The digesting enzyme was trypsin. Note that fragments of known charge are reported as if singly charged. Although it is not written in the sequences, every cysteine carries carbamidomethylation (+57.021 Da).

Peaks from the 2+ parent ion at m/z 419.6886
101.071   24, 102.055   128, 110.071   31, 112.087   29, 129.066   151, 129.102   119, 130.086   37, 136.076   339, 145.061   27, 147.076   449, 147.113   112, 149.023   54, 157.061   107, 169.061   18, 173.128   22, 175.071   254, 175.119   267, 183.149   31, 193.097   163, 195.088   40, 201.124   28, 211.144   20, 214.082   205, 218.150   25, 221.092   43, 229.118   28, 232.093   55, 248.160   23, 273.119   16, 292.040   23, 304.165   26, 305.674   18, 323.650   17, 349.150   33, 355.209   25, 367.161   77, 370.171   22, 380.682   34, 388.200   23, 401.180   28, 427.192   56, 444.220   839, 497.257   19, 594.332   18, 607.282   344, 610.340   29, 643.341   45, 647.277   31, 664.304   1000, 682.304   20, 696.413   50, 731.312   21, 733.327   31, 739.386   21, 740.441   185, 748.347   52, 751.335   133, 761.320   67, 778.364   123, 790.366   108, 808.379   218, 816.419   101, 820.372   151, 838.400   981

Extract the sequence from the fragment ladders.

Precursor m/z 419.6886, charge 2+, neutral mass 837.363 Da.

y series, C-terminal end first, starting from the mass of water plus a proton (19.018):
y1 175.119: +156.101 = R
y 444.220: +269.101 = a gap, not read here
y 607.282: +163.062 = Y
y 664.304: +57.022 = G
y 751.335: +87.031 = S
Subtracting the last y ion from MH+: 87.03 = S

Beginning at a proton (1.007), read the b ions from the N-terminus:
b2 175.071: +174.064 = a gap consistent with S + S
b3 232.093: +57.022 = G

So far the sequence reads SSGY<269.101>R, with masses in place of the unread parts.

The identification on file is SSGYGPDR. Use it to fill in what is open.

GPD accounts for the 269.101 gap (calc. 269.101).
Total: 837.362 Da calculated, 837.363 Da from the precursor.

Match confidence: 98%
Ions assigned:
175.119,y1+
444.220,y4+
607.282,y5+
664.304,y6+
751.335,y7+
175.071,b2+
232.093,b3+
273.119,y2-NH3+
370.171,y3-NH3+
427.192,y4-NH3+
647.277,y6-NH3+
323.650,y6-H2O++
733.327,y7-H2O+
157.061,b2-H2O+
214.082,b3-H2O+
147.076,a2+
145.061,internal SG
193.097,internal GY-CO
221.092,internal GY
112.087,Imm-R-NH3
136.076,Imm-Y